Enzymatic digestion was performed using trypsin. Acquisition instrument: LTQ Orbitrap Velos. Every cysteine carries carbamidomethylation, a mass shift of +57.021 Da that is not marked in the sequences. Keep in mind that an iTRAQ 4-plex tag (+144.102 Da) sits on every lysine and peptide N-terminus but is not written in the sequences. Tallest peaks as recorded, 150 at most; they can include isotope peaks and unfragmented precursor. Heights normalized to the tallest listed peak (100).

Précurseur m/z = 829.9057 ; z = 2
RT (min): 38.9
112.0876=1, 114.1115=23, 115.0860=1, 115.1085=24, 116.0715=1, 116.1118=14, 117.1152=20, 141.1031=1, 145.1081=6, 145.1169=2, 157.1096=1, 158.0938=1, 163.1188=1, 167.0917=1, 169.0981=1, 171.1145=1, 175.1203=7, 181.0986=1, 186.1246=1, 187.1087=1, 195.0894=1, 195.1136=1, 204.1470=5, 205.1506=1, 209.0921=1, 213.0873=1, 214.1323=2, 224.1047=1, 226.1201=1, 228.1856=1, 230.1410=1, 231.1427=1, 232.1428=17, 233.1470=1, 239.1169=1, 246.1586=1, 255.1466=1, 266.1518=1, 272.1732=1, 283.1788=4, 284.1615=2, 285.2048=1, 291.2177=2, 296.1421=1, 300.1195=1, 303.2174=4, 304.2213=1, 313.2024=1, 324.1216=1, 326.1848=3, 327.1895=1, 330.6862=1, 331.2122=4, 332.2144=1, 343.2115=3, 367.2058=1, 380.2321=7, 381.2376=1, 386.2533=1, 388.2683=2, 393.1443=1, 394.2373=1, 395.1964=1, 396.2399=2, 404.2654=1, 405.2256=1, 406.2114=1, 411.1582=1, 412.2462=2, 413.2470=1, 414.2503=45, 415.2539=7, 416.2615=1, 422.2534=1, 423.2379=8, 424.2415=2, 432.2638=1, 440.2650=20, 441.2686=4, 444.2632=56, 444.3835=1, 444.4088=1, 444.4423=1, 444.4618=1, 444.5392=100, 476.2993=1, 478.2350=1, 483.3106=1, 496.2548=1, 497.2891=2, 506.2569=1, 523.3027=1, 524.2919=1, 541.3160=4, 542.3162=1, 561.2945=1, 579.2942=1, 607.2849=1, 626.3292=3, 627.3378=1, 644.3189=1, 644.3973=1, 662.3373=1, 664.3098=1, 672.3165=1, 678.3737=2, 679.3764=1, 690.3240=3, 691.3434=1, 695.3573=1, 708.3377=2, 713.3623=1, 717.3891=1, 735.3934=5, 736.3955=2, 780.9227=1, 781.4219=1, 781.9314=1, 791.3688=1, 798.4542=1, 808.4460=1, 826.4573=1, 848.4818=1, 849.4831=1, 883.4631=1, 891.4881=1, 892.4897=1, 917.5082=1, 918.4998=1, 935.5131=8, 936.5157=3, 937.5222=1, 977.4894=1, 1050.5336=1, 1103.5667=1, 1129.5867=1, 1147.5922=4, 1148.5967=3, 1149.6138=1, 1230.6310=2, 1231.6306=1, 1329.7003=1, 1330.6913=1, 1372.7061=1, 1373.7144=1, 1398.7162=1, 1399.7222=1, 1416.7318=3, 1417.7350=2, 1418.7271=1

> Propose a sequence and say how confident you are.
SVT(ph)PDSLGHTPPAR
Conf.: secure, 99%

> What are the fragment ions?
R-NH3 immonium	112.0876
reporter ion	114.1115
reporter ion	115.1085
reporter ion	116.1118
reporter ion	117.1152
PA-CO internal	141.1031
intact tag	145.1081
y1-H2O	157.1096
y1-NH3	158.0938
GH-CO internal	167.0917
PA internal	169.0981
LG internal	171.1145
y1	175.1203
GH internal	195.0894
PP internal	195.1136
a1	204.1470
a1 isotope	205.1506
PD internal	213.0873
b1	232.1428
b1 isotope	233.1470
HT internal	239.1169
y2	246.1586
PPA internal	266.1518
GHT internal	296.1421
PDS internal	300.1195
a2	303.2174
a2 isotope	304.2213
b2-H2O	313.2024
y3-NH3	326.1848
y3-NH3 isotope	327.1895
b2	331.2122
b2 isotope	332.2144
y3	343.2115
TPPA internal	367.2058
b3-H3PO4	414.2503
b3-H3PO4 isotope	415.2539
b3-H3PO4 2nd isotope	416.2615
y4-H2O	422.2534
y4-NH3	423.2379
y4-NH3 isotope	424.2415
y4	440.2650
y4 isotope	441.2686
y5-H2O	523.3027
y5-NH3	524.2919
y5	541.3160
y5 isotope	542.3162
b10-H3PO4^2	561.2945
PDSLGH internal	607.2849
b5-H3PO4	626.3292
b5-H3PO4 isotope	627.3378
y6	678.3737
y6 isotope	679.3764
b6-H3PO4	713.3623
y7-H2O	717.3891
y7	735.3934
y7 isotope	736.3955
precursor-H3PO4^2	780.9227
precursor-H3PO4^2 isotope	781.4219
precursor-H3PO4^2 2nd isotope	781.9314
y8	848.4818
y8 isotope	849.4831
b8-H3PO4	883.4631
y9-H2O	917.5082
y9-H2O isotope	918.4998
y9	935.5131
y9 isotope	936.5157
y9 2nd isotope	937.5222
y10	1050.5336
y11-H2O	1129.5867
y11	1147.5922
y11 isotope	1148.5967
y11 2nd isotope	1149.6138
y12-H3PO4	1230.6310
y12-H3PO4 isotope	1231.6306
y13-H3PO4	1329.7003
y13-H3PO4 isotope	1330.6913

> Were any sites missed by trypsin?
There are none.

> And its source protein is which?
Insulin receptor substrate 1 (IRS1, P35568), residues 444 to 457.

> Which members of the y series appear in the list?
y1, y2, y3, y4, y5, y6, y7, y8, y9, y10 and y11.

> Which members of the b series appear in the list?
b1 and b2.